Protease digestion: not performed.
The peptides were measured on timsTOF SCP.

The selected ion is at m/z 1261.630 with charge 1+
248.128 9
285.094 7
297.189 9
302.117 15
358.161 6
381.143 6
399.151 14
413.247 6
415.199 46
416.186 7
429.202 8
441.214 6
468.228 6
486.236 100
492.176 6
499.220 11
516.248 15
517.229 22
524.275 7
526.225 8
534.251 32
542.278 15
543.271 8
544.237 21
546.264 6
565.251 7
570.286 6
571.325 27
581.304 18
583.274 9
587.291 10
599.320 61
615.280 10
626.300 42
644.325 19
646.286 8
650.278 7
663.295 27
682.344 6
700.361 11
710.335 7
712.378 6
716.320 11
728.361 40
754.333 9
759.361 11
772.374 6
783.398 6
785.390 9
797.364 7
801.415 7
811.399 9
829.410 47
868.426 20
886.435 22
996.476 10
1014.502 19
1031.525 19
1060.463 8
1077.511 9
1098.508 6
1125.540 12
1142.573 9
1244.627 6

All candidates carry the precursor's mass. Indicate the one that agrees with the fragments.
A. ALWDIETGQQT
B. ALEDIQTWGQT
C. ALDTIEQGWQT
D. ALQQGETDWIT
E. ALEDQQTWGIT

A fits best. Matched fragment ions of the b and y series: 10 for A, 6 for B, 4 for C, 4 for D and 3 for E.

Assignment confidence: secure
Ion assignments:
b4: 486.236
b5: 599.320
b7: 829.410
y4-H2O: 415.199
b6: 728.361
y5: 534.251
a5: 571.325
y6: 663.295
y5-NH3: 517.229
b8: 886.435
internal WDIE: 544.237
b8-H2O: 868.426
b9: 1014.502
b5-H2O: 581.304
y5-H2O: 516.248
internal WD: 302.117
b10-NH3: 1125.540
y7-NH3: 759.361
a6: 700.361
b9-H2O: 996.476
y2: 248.128
b7-H2O: 811.399
b10: 1142.573
y9-NH3: 1060.463
a7: 801.415
internal DIE: 358.161